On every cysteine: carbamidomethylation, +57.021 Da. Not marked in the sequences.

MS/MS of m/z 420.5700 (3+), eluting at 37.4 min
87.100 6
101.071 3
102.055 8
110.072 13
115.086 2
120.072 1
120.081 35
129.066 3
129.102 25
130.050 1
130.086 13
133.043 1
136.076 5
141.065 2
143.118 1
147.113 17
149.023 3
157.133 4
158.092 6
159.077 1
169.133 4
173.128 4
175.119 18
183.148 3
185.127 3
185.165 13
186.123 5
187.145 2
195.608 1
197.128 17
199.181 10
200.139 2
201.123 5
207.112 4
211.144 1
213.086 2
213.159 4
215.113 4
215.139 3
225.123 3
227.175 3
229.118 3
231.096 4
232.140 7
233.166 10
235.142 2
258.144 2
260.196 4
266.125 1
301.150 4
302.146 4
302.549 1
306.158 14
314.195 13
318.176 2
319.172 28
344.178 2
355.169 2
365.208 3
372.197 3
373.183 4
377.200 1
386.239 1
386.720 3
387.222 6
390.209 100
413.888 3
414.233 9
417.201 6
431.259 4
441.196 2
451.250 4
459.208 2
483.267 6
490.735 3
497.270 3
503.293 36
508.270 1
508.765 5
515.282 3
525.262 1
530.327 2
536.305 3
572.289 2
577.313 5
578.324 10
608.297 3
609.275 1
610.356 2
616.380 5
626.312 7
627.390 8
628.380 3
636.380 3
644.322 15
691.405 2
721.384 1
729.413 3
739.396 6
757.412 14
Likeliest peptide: GKDITEIIASGR
ID confidence: high, 99%
PTMs: none
Matched intensity: 54%
Bonds covered: 10 of 11
Neutral mass: 1258.688 Da
Residues the ladder does not order: G1-K2
Assigned peaks: y(1)+ (175.119); y(2)+ (232.140); y(3)+ (319.172); y(4)+ (390.209); y(4)++ (195.608); y(5)+ (503.293); y(6)+ (616.380); b(2)+ (186.123); b(3)+ (301.150); b(4)+ (414.233); b(5)+ (515.282); b(5)++ (258.144); b(6)+ (644.322); b(7)+ (757.412); y(1)-NH3+ (158.092); y(2)-NH3+ (215.113); y(3)-NH3+ (302.146); y(4)-H2O+ (372.197); y(4)-NH3+ (373.183); b(5)-H2O+ (497.270); b(6)-H2O+ (626.312); b(7)-H2O+ (739.396); a(4)+ (386.239); a(7)+ (729.413); int. AS-H2O (141.065); int. IA-CO (157.133); int. AS (159.077); int. IA (185.127); int. IT-CO (187.145); int. IT-H2O (197.128); int. II-CO (199.181); int. DI-CO (201.123); int. TE-H2O (213.086); int. IT (215.139); int. II (227.175); int. DI (229.118); int. TE (231.096); int. ITE (344.178); int. DITE (459.208); Imm-E (102.055)

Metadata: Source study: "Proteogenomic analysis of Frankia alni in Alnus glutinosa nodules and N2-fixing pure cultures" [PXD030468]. Experimental condition: organism: Frankia alni; strain: ACN14a. The enzyme used for digestion was trypsin. Spectra were acquired on Q Exactive HF.